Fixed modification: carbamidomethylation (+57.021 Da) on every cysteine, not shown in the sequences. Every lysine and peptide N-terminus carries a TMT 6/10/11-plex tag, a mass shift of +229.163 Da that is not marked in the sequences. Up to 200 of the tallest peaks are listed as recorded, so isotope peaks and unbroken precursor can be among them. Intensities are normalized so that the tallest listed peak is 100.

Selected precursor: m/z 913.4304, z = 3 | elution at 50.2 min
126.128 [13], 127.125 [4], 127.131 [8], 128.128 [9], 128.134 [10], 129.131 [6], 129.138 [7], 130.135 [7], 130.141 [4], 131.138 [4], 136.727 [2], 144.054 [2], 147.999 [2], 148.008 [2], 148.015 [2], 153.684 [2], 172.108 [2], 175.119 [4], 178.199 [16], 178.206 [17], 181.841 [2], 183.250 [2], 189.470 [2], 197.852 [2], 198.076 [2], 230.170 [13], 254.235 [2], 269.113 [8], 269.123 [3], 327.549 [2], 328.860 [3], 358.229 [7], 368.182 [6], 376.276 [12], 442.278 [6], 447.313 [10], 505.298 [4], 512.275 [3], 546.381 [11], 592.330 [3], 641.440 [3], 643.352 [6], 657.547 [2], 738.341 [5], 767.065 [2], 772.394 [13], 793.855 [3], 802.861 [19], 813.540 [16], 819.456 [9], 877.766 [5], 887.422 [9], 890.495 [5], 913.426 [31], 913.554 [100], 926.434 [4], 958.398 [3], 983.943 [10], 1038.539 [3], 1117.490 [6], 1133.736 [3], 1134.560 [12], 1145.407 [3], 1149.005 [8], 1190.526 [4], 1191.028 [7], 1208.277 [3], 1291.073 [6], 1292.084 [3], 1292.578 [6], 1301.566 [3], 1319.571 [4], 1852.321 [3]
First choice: QFSVQAEDERESTDDESNPLGR
Certainty: 0.99
Other contenders: none
Theoretical neutral mass: 2737.2630 Da
Mass error: +2.3 ppm
Matched intensity: 49%
Bond coverage: 14 of 21
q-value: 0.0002
Fragment assignments: 175.119 = y1; 442.278 = y4; 643.352 = y6; 772.394 = y7; 887.422 = y8; 1190.526 = y11; 1319.571 = y12; 738.341 = y13^2; 802.861 = y14^2; 1117.490 = y20^2; 1191.028 = y21^2; 358.229 = b1; 505.298 = b2; 592.330 = b3; 819.456 = b5; 890.495 = b6; 1134.560 = b8; 926.434 = b14^2; 983.943 = b15^2; 1149.005 = b18^2; 1301.566 = y12-18; 793.855 = y14-18^2; 913.426 = precursor^3; 230.170 = tag ion; 126.128 = reporter ion; 127.125 = reporter ion; 127.131 = reporter ion; 128.128 = reporter ion; 128.134 = reporter ion; 129.131 = reporter ion; 129.138 = reporter ion; 130.135 = reporter ion; 130.141 = reporter ion; 131.138 = reporter ion

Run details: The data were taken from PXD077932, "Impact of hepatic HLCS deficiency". The sample was obtained from Mus musculus. Sample conditions: run type: fraction series; material: liver; genotype: Hlcs floxed; time: 24 h fasted; tmt mix: eGFP-injected control and iCre-injected Hlcs liver knockout; fraction: 11. Peptides were generated by digestion with trypsin. Note that the data were acquired on Orbitrap Fusion Lumos with HCD fragmentation.